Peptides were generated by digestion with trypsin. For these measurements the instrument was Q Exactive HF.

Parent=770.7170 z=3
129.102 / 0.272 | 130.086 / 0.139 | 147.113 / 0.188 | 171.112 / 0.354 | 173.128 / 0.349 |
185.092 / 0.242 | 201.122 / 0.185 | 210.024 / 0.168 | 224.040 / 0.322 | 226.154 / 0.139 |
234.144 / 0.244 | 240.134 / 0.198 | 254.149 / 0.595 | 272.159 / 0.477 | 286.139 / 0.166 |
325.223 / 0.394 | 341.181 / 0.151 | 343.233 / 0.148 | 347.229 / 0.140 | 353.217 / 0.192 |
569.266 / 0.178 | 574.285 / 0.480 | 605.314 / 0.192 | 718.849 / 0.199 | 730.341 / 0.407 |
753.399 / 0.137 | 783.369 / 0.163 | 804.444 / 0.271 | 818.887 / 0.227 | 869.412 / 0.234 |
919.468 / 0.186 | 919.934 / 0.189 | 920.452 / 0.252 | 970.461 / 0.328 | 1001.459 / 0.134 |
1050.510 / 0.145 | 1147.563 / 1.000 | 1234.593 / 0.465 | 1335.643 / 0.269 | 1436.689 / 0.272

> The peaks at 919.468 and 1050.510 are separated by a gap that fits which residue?
The step is 131.042; methionine (M) has residue mass 131.040 and matches it.

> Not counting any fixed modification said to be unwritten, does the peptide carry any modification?
Negative.

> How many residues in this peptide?
Its length is 22 residues.

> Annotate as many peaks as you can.
y1-H2O+ 129.102
y1-NH3+ 130.086
y1+ 147.113
b2+ 171.112
int(TV-CO) 173.128
int(SP) 185.092
int(TV) 201.122
y2+ 234.144
b3-H2O+ 254.149
b3+ 272.159
int(TSP) 286.139
y3+ 347.229
b4-H2O+ 353.217
y10++ 574.285
y5+ 605.314
y13++ 718.849
y14++ 783.369
y7+ 804.444
y15++ 818.887
y16++ 869.412
y8+ 919.468
y17++ 919.934
y18++ 970.461
y9+ 1050.510
y10+ 1147.563
y11+ 1234.593
y12+ 1335.643
y13+ 1436.689

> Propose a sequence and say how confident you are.
IGTVTTTAETTSPMDAKEELSK
Estimated probability: 0.99
Other contenders: none

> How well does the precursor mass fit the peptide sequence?
The expected m/z is 770.7176, making the error -0.7 ppm.